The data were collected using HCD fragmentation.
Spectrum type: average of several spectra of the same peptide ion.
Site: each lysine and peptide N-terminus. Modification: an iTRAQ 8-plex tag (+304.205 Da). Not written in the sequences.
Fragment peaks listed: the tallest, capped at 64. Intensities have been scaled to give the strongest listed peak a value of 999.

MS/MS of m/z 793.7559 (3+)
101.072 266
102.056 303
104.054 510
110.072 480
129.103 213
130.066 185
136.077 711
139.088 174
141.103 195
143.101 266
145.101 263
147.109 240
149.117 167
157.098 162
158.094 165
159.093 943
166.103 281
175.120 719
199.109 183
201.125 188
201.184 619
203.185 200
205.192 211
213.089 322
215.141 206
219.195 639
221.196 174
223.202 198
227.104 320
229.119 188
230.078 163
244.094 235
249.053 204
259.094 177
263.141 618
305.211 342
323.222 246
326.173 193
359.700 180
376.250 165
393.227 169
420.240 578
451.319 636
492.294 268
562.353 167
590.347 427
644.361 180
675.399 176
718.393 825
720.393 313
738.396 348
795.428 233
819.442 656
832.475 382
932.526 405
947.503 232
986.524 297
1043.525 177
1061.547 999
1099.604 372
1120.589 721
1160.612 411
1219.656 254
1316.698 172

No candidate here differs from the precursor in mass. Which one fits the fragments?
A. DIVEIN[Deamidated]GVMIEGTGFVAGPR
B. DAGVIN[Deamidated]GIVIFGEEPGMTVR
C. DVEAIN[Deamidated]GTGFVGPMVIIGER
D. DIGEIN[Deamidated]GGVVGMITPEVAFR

Answer: D
b and y ions matched in the spectrum: 2 for A, 3 for B, 4 for C and 16 for D.

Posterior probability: 99%
Ions assigned: 102.056 (E immonium); 104.054 (M immonium); 129.103 (internal GV-CO); 157.098 (internal GV); 158.094 (y1-NH3); 175.120 (y1); 199.109 (internal TP); 201.125 (internal IN[Deamidated]-CO); 215.141 (internal IT); 227.104 (internal PE); 229.119 (internal IN[Deamidated]); 230.078 (internal N[Deamidated]GG); 305.211 (whole tag); 326.173 (internal PEV); 359.700 (y6²⁺); 393.227 (y3); 420.240 (b1); 492.294 (y4); 562.353 (a3); 590.347 (b3); 718.393 (y6); 819.442 (y7); 832.475 (b5); 932.526 (y8); 947.503 (b6); 986.524 (b7-H2O); 1061.547 (b8); 1120.589 (y10); 1160.612 (b9); 1219.656 (y11); 1316.698 (b11)